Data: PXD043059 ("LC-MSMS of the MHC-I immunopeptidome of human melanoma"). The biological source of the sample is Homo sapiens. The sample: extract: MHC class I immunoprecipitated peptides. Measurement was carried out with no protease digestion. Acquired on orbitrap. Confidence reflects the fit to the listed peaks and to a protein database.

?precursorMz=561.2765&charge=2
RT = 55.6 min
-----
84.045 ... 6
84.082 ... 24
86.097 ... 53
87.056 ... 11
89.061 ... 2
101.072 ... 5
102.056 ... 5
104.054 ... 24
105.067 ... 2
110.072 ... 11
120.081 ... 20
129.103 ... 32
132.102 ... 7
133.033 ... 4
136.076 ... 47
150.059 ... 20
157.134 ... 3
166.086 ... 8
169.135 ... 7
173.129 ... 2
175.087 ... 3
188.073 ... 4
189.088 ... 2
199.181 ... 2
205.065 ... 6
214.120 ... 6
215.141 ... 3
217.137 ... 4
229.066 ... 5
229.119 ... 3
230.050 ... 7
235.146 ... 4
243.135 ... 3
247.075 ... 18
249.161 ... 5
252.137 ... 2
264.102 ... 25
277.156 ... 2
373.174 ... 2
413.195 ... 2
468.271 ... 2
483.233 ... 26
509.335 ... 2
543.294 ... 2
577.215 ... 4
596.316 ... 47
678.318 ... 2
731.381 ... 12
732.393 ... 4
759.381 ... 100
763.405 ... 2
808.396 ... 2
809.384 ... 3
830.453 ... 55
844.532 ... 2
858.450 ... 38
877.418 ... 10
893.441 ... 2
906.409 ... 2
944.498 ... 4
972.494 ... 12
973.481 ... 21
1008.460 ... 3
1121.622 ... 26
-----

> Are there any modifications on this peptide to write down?
No, nothing to report.

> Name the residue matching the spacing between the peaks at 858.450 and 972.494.
Taking the difference yields 114.044, in agreement with asparagine (N), residue mass 114.043.

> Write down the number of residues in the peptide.
Residues: 9.

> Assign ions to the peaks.
y1 at 150.059, y2 at 264.102, b4 at 483.233, b5 at 596.316, b6 at 759.381, b7 at 858.450, b8 at 972.494, y2-NH3 at 247.075, a6 at 731.381, a7 at 830.453, a8 at 944.498, int. VN at 214.120, int. DI at 229.119, int. IY-CO at 249.161, int. IY at 277.156, imm(L/I) at 86.097, imm(N) at 87.056, imm(M) at 104.054, imm(Y) at 136.076

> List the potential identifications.
RPNDIYVNM (almost certain, 99%)

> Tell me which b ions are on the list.
b4, b5, b6, b7 and b8.

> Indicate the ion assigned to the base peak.
The m/z 759.381 peak is b6, meaning the first 6 residues (RPNDIY), charge 1+.

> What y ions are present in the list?
y1 and y2.